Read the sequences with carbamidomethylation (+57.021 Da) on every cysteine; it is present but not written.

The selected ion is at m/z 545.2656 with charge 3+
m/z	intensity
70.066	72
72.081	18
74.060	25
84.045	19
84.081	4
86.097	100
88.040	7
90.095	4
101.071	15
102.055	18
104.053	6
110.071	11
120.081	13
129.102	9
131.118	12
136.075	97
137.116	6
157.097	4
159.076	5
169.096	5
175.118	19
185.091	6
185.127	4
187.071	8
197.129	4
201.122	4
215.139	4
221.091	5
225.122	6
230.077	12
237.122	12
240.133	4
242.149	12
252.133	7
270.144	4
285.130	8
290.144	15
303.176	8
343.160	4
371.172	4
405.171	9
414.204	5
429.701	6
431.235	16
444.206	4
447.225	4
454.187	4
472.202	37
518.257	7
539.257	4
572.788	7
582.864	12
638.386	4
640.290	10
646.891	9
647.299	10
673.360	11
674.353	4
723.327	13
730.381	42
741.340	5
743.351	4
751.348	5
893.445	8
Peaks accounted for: [(175.118, "y1 +R"), (303.176, "y2 +Q"), (431.235, "y3 +Q"), (673.360, "y5 +EL"), (730.381, "y6 +G"), (893.445, "y7 +Y"), (447.225, "y7++"), (185.091, "b2 +PS"), (343.160, "b4 +TG"), (472.202, "b5 +E"), (640.290, "b7 +PA"), (741.340, "b8 +T"), (414.204, "y3-NH3"), (572.788, "y10-H2O++"), (454.187, "b5-H2O"), (723.327, "b8-H2O"), (157.097, "a2"), (444.206, "a5"), (539.257, "precursor-H2O+++"), (159.076, "internal TG"), (169.096, "internal PA"), (187.071, "internal GE"), (221.091, "internal YG"), (242.149, "internal LQ"), (252.133, "internal PAT-H2O"), (270.144, "internal PAT"), (70.066, "imm. P"), (74.060, "imm. T"), (84.045, "imm. E-H2O"), (86.097, "imm. L/I"), (101.071, "imm. Q"), (102.055, "imm. E"), (136.075, "imm. Y")]
Leading candidate: PSTGEPATYGELQQR
Conf.: very strong
Calculated mass: 1632.7744 Da | Precursor mass error: +0.4 ppm | Protein: Plectin (PLEC, Q15149) | Organism: Homo sapiens

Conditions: The analysed material came from Homo sapiens. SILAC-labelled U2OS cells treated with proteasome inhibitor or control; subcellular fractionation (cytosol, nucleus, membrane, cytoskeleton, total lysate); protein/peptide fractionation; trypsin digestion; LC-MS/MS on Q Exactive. The sample: strain: U2OS; material: cells; method: SILAC labelling, Q Exactive. The fragments were produced by HCD.